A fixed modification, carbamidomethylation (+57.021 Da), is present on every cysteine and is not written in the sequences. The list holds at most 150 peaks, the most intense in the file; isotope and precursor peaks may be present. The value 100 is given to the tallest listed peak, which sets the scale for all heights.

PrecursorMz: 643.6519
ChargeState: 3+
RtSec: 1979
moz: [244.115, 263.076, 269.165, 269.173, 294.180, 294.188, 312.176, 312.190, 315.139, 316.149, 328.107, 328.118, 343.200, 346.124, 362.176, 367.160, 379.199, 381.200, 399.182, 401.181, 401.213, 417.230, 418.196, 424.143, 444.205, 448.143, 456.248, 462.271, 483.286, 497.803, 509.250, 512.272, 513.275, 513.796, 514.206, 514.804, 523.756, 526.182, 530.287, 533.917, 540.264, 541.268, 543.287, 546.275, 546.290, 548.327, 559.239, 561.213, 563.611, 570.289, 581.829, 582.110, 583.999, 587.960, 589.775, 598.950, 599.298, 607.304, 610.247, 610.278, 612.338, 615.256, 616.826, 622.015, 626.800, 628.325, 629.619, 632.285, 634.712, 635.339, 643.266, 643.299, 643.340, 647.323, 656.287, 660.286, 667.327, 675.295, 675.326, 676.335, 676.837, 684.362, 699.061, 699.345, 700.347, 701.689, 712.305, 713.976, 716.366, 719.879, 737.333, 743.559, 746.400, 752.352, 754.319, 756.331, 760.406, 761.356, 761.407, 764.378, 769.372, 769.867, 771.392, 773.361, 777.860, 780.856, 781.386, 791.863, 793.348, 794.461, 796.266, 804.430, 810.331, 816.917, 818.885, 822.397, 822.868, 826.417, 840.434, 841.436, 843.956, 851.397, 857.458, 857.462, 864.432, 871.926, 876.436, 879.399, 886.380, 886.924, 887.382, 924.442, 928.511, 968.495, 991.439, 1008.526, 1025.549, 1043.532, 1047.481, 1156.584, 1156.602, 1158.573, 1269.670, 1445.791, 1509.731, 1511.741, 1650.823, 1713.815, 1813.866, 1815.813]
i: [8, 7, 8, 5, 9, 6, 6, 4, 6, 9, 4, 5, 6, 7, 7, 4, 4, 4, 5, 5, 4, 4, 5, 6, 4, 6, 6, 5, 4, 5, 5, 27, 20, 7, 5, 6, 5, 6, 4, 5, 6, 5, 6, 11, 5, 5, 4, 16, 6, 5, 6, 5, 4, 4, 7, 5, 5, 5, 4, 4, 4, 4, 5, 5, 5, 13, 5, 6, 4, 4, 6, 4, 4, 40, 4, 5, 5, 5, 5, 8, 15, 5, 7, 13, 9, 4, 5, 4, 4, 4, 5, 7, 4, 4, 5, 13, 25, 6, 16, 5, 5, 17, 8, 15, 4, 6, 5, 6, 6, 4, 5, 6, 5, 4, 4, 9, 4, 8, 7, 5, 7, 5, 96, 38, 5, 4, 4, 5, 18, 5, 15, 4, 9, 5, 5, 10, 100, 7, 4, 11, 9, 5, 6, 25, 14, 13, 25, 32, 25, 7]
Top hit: TNETDVLMPAPITYAHR, 0.99
Calculated mass: 1927.9462 Da; Matched intensity: 31%; Backbone bonds with an ion: 9 of 16; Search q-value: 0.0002; Protein's organism: Escherichia coli; Precursor neutral mass: 1927.934 Da; Termini: one end was not made by the enzyme; Stretches of unproven order: T1-D5, P9-A10, Y14-A15, H16-R17
Marked peaks:
  294.180 internal-PIT-H2O
  312.176 y2
  312.190 internal-PIT
  316.149 internal-TDV
  328.118 b3-NH3
  346.124 internal-ETD
  546.275 y4
  546.290 internal-PITYA
  561.213 b5
  570.289 y10-NH3²⁺
  632.285 a6
  635.339 y11²⁺
  643.340 internal-PAPITY
  647.323 y5
  660.286 b6
  756.331 b7-NH3
  760.406 y6
  761.407 y6 13C
  773.361 b7
  840.434 y7-NH3
  841.436 y7-NH3 13C
  857.462 y7
  886.380 b8-H2O
  887.382 b8-H2O 13C
  1008.526 y9-NH3
  1025.549 y9
  1156.602 y10
  1269.670 y11

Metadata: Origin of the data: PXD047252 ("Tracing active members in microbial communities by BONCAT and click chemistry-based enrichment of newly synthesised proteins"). The study's record names Saccharomyces cerevisiae and Escherichia coli str. K-12 substr. W3110. The study develops a workflow to enrich newly synthesised proteins labelled by BONCAT (azidohomoalanine) using click chemistry and streptavidin affinity capture for metaproteomics. It was tested on a mixture of AHA-labelled E. coli shifted from glucose to lactose and unlabelled yeast. It was then applied to a laboratory biogas reactor community shifted from glucose to ethanol. Protease for the digest: trypsin. Which instrument? Bruker Daltonics timsTOF series.